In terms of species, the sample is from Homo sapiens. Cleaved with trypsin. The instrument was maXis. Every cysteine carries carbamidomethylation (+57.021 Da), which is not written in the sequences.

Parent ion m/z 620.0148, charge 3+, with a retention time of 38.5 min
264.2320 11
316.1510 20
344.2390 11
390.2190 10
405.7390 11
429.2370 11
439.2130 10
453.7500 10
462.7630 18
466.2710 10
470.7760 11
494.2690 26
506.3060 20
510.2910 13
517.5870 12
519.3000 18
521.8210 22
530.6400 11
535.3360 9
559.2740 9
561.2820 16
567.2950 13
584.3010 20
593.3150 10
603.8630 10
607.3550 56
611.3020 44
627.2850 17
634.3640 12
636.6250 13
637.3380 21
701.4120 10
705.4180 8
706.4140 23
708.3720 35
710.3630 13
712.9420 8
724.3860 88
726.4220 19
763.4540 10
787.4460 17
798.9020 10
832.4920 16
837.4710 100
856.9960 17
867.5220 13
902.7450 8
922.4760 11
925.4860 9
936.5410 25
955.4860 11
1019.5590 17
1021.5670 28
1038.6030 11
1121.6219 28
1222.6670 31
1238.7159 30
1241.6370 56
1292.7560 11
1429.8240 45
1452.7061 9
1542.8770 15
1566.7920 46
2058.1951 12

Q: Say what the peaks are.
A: [(316.15, "y3+"), (429.24, "y4+"), (510.29, "b9-H2O++"), (519.30, "b9++"), (611.30, "b5+"), (637.34, "y6+"), (706.41, "b13-H2O++"), (708.37, "y7+"), (724.39, "b6+"), (837.47, "b7+"), (936.54, "b8+"), (1019.56, "b9-H2O+"), (1021.57, "y10+"), (1292.76, "b12+"), (1429.82, "b13+"), (1542.88, "b14+")]

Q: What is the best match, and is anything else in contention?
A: LLSHCLLVTLAAHLPAE - firm

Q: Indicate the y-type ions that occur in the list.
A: y3, y4, y6, y7 and y10.

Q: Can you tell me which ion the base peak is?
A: For m/z 837.4710, the assignment is b7+: the first 7 residues (LLSHCLL), charge 1+.